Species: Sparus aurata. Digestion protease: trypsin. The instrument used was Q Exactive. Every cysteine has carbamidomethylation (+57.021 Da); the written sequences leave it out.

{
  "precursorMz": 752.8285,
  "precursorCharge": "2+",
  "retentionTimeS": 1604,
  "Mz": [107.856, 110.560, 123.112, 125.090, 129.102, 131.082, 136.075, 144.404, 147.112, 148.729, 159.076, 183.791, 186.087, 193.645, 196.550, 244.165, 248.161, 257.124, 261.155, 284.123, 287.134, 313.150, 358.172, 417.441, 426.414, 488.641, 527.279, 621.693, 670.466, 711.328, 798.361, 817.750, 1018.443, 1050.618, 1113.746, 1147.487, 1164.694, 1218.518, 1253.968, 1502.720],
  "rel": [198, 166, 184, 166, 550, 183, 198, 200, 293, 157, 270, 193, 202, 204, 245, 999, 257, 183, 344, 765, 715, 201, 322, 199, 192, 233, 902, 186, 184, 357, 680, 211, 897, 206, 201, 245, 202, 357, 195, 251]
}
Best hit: TGQAEGYSYTDANK (prob. 99%)
Formula: C63H93N17O26
Cleavages seen: 8 of 13
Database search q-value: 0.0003
Observed mass: 1503.642 Da
Stretches of unproven order: T1-G2, G6-Y7, Y9-A12
What each peak is: {"y1-H2O": 129.10, "a2": 131.08, "imm Y": 136.08, "y1": 147.11, "b2": 159.08, "GQA internal": 257.12, "y2": 261.16, "b3": 287.13, "b4": 358.17, "y6": 711.33, "y7": 798.36, "y9": 1018.44, "y10": 1147.49, "y11": 1218.52}